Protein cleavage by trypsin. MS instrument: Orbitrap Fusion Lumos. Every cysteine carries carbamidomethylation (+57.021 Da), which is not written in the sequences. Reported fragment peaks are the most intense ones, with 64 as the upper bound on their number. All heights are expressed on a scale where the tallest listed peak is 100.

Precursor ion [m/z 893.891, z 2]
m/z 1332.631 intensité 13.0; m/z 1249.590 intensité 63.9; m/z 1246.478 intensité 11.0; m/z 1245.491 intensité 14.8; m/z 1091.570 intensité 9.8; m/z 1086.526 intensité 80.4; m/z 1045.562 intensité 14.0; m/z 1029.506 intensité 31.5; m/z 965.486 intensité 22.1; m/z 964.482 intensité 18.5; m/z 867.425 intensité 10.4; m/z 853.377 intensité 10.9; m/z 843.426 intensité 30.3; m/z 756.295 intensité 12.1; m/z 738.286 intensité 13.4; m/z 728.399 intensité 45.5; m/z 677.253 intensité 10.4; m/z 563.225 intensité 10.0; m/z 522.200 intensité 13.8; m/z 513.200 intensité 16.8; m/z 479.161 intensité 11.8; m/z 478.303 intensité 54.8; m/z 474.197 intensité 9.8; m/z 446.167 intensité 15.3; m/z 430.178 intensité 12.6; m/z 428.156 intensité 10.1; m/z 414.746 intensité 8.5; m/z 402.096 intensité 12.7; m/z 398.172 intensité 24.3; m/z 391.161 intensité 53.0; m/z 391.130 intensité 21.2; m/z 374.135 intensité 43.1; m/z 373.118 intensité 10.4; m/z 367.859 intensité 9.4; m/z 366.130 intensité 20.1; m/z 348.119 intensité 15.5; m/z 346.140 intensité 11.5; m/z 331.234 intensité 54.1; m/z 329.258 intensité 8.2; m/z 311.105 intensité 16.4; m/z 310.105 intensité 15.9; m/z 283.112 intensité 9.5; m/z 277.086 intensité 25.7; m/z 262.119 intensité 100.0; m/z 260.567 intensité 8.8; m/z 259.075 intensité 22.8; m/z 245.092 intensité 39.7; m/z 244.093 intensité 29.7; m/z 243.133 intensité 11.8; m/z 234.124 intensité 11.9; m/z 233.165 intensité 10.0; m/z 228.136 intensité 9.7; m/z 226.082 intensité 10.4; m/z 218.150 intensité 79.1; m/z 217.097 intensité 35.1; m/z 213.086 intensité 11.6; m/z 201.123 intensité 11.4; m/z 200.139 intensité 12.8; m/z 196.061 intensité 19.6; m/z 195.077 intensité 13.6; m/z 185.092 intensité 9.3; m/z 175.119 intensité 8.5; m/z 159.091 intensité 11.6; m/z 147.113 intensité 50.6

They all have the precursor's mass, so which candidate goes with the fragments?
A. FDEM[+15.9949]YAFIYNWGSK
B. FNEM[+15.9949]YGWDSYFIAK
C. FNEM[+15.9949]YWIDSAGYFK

Choice B (FNEM[+15.9949]YGWDSYFIAK).

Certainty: very high
Identified fragments:
147.113  y(1)
218.150  y(2)
331.234  y(3)
478.303  y(4)
728.399  y(6)
843.426  y(7)
1029.506  y(8)
1086.526  y(9)
1249.590  y(10)
262.119  b(2)
391.161  b(3)
200.139  y(2)-H2O
201.123  y(2)-NH3
1332.631  y(11)-CH4SO
245.092  b(2)-NH3
374.135  b(3)-NH3
474.197  b(4)-CH4SO
1245.491  b(10)-CH4SO
234.124  a(2)
226.082  internal-NE-H2O
244.093  internal-NE
259.075  internal-EM[+15.9949]-H2O
277.086  internal-EM[+15.9949]
283.112  internal-M[+15.9949]Y-CO
311.105  internal-M[+15.9949]Y
348.119  internal-DSY-H2O
366.130  internal-DSY
373.118  internal-NEM[+15.9949]-H2O
391.130  internal-NEM[+15.9949]
398.172  internal-SYF
446.167  internal-GWDS
513.200  internal-DSYF
522.200  internal-YGWD
159.091  imm W